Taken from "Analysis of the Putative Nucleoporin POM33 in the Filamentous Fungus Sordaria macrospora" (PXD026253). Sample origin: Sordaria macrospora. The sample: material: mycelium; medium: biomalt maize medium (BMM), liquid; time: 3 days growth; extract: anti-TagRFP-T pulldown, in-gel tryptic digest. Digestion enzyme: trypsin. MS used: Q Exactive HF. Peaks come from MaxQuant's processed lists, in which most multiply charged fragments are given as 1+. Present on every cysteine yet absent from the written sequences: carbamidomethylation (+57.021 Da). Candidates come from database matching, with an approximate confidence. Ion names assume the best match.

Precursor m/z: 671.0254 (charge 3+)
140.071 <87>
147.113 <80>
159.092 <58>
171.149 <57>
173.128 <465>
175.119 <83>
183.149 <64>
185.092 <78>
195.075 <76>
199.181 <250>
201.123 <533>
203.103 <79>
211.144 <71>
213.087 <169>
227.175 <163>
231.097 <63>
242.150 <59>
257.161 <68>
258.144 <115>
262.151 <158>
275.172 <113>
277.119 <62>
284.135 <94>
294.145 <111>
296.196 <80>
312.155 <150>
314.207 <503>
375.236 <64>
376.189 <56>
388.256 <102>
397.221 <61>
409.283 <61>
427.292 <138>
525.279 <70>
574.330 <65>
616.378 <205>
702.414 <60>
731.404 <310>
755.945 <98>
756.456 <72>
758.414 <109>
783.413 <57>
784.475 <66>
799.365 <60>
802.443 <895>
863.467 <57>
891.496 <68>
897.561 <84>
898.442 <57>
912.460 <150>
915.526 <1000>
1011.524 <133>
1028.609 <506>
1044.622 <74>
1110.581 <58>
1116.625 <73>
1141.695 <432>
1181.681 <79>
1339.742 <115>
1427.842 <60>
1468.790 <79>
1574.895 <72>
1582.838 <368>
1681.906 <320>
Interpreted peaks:
y(13)	1582.838
y(14)	1681.906
b(2)-H2O	213.087
b(3)-H2O	312.155
y(2)-NH3	258.144
y(11)	1339.742
y(2)	275.172
y(3)	388.256
y(7)	897.561
y(1)	147.113
y(9)	1181.681
y(12)	1468.790
a(2)	203.103
y(8)	1044.622
PWLQ internal	525.279
y(2)-H2O	257.161
y(6)	784.475
y(4)	574.330
b(2)	231.097
IPW internal	397.221
imm W	159.092
y(13)-NH3(2+)	783.413
Top candidate: ETVVNEGTHFLIPWLQK
How sure: high
PTMs: none | Theoretical neutral mass: 2010.0575 Da | Mass error: -1.5 ppm | Share of listed intensity explained: 24% | Cleavages seen: 13 of 16 | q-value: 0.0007 | Source protein: Prohibitin (SMACR_05532, A0A8S9A1Q8) | Residues: 47-63 | Precursor neutral mass: 2010.054 Da | Residues whose order the peaks leave open: E1-T2, G7-T8, I12-P13